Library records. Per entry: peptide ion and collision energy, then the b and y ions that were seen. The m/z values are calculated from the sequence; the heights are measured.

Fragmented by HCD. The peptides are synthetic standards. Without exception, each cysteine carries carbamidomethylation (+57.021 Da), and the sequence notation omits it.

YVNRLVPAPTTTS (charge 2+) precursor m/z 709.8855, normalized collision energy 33
106.050 <1> [y1]
207.098 <21> [y2]
263.139 <3> [b2]
308.145 <7> [y3]
373.221 <4> [b6 2+]
377.182 <1> [b3]
409.193 <2> [y4]
421.748 <8> [b7 2+]
457.266 <6> [b8 2+]
505.793 <5> [b9 2+]
506.246 <53> [y5]
533.283 <15> [b4]
556.317 <2> [b10 2+]
577.283 <4> [y6]
606.840 <1> [b11 2+]
646.367 <22> [b5]
674.336 <25> [y7]
745.436 <100> [b6]
773.404 <2> [y8]
842.488 <4> [b7]
913.525 <89> [b8]
1010.578 <1> [b9]
1111.626 <14> [b10]
1156.632 <3> [y11]
1212.674 <7> [b11]

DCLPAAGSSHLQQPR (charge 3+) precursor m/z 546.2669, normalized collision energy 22
272.172 <1> [y2]
276.065 <20> [b2]
389.149 <10> [b3]
400.230 <1> [y3]
476.752 <1> [y8 2+]
505.262 <2> [y9 2+]
528.289 <1> [y4]
540.781 <2> [y10 2+]
557.239 <1> [b5]
576.299 <3> [y11 2+]
624.826 <100> [y12 2+]
628.276 <1> [b6]
641.373 <1> [y5]
681.368 <21> [y13 2+]
778.432 <1> [y6]
1009.517 <1> [y9]
1080.554 <1> [y10]

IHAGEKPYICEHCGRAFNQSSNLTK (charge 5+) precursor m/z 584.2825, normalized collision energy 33
147.113 <91> [y1]
248.160 <100> [y2]
251.150 <73> [b2]
322.187 <28> [b3]
361.245 <25> [y3]
475.287 <29> [y4]
540.595 <17> [y14 3+]
562.320 <58> [y5]
585.292 <93> [b10 2+]
627.295 <13> [b16 3+]
636.953 <16> [y16 3+]
649.352 <78> [y6]
649.814 <11> [b11 2+]
661.844 <23> [y12 2+]
714.332 <36> [b18 3+]
718.343 <32> [b12 2+]
741.860 <50> [y13 2+]
757.018 <17> [b19 3+]
761.353 <27> [y19 3+]
810.389 <38> [y14 2+]
847.065 <16> [y21 3+]
853.053 <47> [b22 3+]
954.926 <18> [y16 2+]

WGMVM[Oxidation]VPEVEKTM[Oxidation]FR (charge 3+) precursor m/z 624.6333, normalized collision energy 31
175.119 <15> [y1]
244.108 <48> [b2]
349.686 <4> [y5 2+]
375.149 <20> [b3]
414.208 <2> [y6 2+]
463.742 <12> [y7 2+]
469.223 <3> [y3]
528.263 <4> [y8 2+]
570.270 <27> [y4]
576.790 <100> [y9 2+]
626.324 <30> [y10 2+]
698.365 <19> [y5]
699.841 <30> [y11 2+]
720.321 <3> [b6]
749.376 <23> [y12 2+]
814.896 <17> [y13 2+]
827.408 <22> [y6]
843.407 <24> [y14 2+]
926.476 <13> [y7]
1055.519 <7> [y8]
1152.572 <84> [y9]
1251.640 <5> [y10]

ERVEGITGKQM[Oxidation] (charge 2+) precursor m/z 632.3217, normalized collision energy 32
166.053 <17> [y1]
286.145 <5> [b5 2+]
286.151 <5> [b2]
294.112 <21> [y2]
385.219 <3> [b3]
422.207 <7> [y3]
479.228 <9> [y4]
485.769 <3> [b9 2+]
514.262 <15> [b4]
549.799 <54> [b10 2+]
567.800 <9> [y10 2+]
571.283 <6> [b5]
580.276 <13> [y5]
684.367 <27> [b6]
750.381 <7> [y7]
785.415 <22> [b7]
842.437 <30> [b8]
970.532 <100> [b9]
978.492 <3> [y9]
1098.590 <10> [b10]

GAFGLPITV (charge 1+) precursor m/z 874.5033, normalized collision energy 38
118.086 <4> [y1]
129.066 <3> [b2]
219.134 <100> [y2]
276.134 <38> [b3]
332.218 <9> [y3]
333.156 <67> [b4]
429.271 <42> [y4]
446.240 <5> [b5]
542.355 <1> [y5]
543.293 <5> [b6]

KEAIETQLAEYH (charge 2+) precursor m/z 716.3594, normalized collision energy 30
156.077 <100> [y1]
258.145 <13> [b2]
319.140 <51> [y2]
329.182 <15> [b3]
400.711 <1> [b7 2+]
442.266 <13> [b4]
448.183 <17> [y3]
457.253 <2> [b8 2+]
492.772 <2> [b9 2+]
519.220 <20> [y4]
557.293 <1> [b10 2+]
571.309 <9> [b5]
632.304 <15> [y5]
760.362 <5> [y6]
800.415 <9> [b7]
861.410 <20> [y7]
913.499 <9> [b8]
984.536 <8> [b9]
990.453 <25> [y8]
1103.537 <11> [y9]
1113.579 <19> [b10]
1174.574 <20> [y10]
1276.642 <13> [b11]
1303.616 <9> [y11]

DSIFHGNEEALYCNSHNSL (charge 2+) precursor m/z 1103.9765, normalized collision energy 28
110.071 <71> [imm. H]
219.134 <5> [y2]
316.150 <35> [b3]
333.177 <5> [y3]
463.219 <11> [b4]
470.236 <54> [y4]
550.736 <3> [b10 2+]
557.268 <35> [y5]
600.278 <92> [b5]
654.288 <7> [y11 2+]
657.299 <31> [b6]
671.311 <34> [y6]
771.342 <22> [b7]
831.341 <83> [y7]
869.362 <8> [b15 2+]
872.871 <97> [y15 2+]
900.385 <39> [b8]
937.892 <83> [b16 2+]
946.405 <73> [y16 2+]
994.405 <88> [y8]
994.913 <100> [b17 2+]
1002.947 <12> [y17 2+]
1029.427 <70> [b9]
1038.429 <77> [b18 2+]
1046.463 <46> [y18 2+]
1100.464 <52> [b10]
1107.489 <33> [y9]
1178.526 <26> [y10]
1213.548 <72> [b11]
1307.568 <12> [y11]
1376.612 <25> [b12]

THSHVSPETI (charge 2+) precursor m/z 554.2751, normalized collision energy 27
132.102 <30> [y1]
233.150 <80> [y2]
373.683 <18> [b7 2+]
438.204 <49> [b8 2+]
459.245 <49> [y4]
463.205 <16> [b4]
488.728 <66> [b9 2+]
562.273 <44> [b5]
649.305 <96> [b6]
869.436 <21> [y8]
875.401 <100> [b8]
976.448 <28> [b9]

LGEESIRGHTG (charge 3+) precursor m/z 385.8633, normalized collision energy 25
171.113 <5> [b2]
177.087 <11> [y2]
264.138 <1> [y5 2+]
300.155 <1> [b3]
314.146 <1> [y3]
320.680 <1> [y6 2+]
364.196 <4> [y7 2+]
371.167 <1> [y4]
428.717 <11> [y8 2+]
490.251 <1> [b9 2+]
493.239 <13> [y9 2+]
516.230 <1> [b5]
521.749 <100> [y10 2+]
527.268 <4> [y5]
640.353 <3> [y6]
727.385 <8> [y7]
842.437 <1> [b8]
856.427 <7> [y8]

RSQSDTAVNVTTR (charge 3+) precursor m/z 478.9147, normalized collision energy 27
175.119 <4> [y1]
189.111 <1> [y3 2+]
230.119 <1> [b4 2+]
238.645 <1> [y4 2+]
244.140 <1> [b2]
276.167 <6> [y2]
287.633 <1> [b5 2+]
295.666 <2> [y5 2+]
338.156 <11> [b6 2+]
345.201 <5> [y6 2+]
372.199 <5> [b3]
373.675 <6> [b7 2+]
377.214 <45> [y3]
380.719 <1> [y7 2+]
423.209 <3> [b8 2+]
431.243 <1> [y8 2+]
459.231 <3> [b4]
476.283 <29> [y4]
480.231 <1> [b9 2+]
529.765 <3> [b10 2+]
574.258 <17> [b5]
580.289 <1> [b11 2+]
590.326 <100> [y5]
675.306 <27> [b6]
689.394 <27> [y6]
746.343 <84> [b7]
760.431 <7> [y7]
845.411 <14> [b8]
861.479 <2> [y8]
959.454 <9> [b9]
976.506 <1> [y9]
1058.522 <1> [b10]

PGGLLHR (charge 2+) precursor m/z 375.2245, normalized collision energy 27
155.081 <11> [b2]
175.119 <17> [y1]
212.103 <11> [b3]
312.178 <7> [y2]
325.187 <6> [b4]
326.698 <6> [y6 2+]
425.262 <15> [y3]
538.346 <6> [y4]
595.367 <27> [y5]
652.389 <100> [y6]

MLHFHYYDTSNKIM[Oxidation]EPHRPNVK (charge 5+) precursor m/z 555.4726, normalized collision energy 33
147.113 <28> [y1]
245.132 <6> [b2]
333.663 <7> [b5 2+]
382.191 <12> [b3]
415.194 <6> [b6 2+]
424.248 <33> [y7 2+]
457.277 <8> [y4]
493.601 <4> [y12 3+]
522.612 <7> [y13 3+]
529.259 <9> [b4]
554.239 <7> [b8 2+]
556.295 <100> [y14 3+]
562.287 <19> [y9 2+]
594.637 <10> [y15 3+]
604.763 <4> [b9 2+]
618.830 <16> [y10 2+]
648.991 <14> [y16 3+]
666.318 <11> [b5]
682.877 <7> [y11 2+]
703.346 <10> [y17 3+]
739.898 <5> [y12 2+]
749.032 <4> [y18 3+]
783.414 <8> [y13 2+]
833.938 <7> [y14 2+]
847.490 <11> [y7]
891.452 <8> [y15 2+]

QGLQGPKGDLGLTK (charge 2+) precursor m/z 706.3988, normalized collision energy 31
147.113 <49> [y1]
186.087 <25> [b2]
248.160 <100> [y2]
299.171 <47> [b3]
361.245 <5> [y3]
418.266 <16> [y4]
427.230 <12> [b4]
493.287 <17> [y10 2+]
526.280 <4> [b11 2+]
531.350 <56> [y5]
557.317 <16> [y11 2+]
582.822 <3> [b12 2+]
613.859 <20> [y12 2+]
642.370 <34> [y13 2+]
703.398 <25> [y7]
881.448 <22> [b9]
928.546 <34> [y9]
985.568 <75> [y10]
994.532 <4> [b10]
1051.553 <12> [b11]
1113.626 <14> [y11]
1164.637 <20> [b12]